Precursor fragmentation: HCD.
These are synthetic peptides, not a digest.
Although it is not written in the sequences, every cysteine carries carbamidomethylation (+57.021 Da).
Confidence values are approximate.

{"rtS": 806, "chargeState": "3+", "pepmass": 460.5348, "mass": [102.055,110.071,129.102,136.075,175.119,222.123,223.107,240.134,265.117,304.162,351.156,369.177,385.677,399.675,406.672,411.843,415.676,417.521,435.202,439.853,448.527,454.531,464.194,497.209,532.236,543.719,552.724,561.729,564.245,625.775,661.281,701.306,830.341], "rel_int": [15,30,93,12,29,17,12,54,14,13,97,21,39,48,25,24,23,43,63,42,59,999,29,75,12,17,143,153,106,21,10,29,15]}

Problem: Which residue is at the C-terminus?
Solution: Arginine (R).

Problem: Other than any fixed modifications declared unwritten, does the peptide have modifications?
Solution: No modifications to list.

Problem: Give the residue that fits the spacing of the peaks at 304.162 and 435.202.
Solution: The spacing comes out at 131.040. That corresponds to methionine (M), residue mass 131.040.

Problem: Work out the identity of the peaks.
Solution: 175.12 [y1], 304.16 [y2], 435.20 [y3], 564.25 [y4], 701.31 [y5], 351.16 [y5++], 830.34 [y6], 415.68 [y6++], 497.21 [y7++], 561.73 [y8++], 625.78 [y9++], 417.52 [y9+++], 406.67 [y6-H2O++], 552.72 [y8-H2O++], 240.13 [b2-H2O], 369.18 [b3-H2O], 532.24 [b4-H2O], 661.28 [b5-H2O], 399.68 [b6-H2O++], 464.19 [b7-H2O++], 102.06 [a1], 454.53 [p-H2O+++], 110.07 [Imm-H], 136.08 [Imm-Y]

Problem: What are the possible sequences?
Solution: EKEYEHEMER
ID confidence: 0.99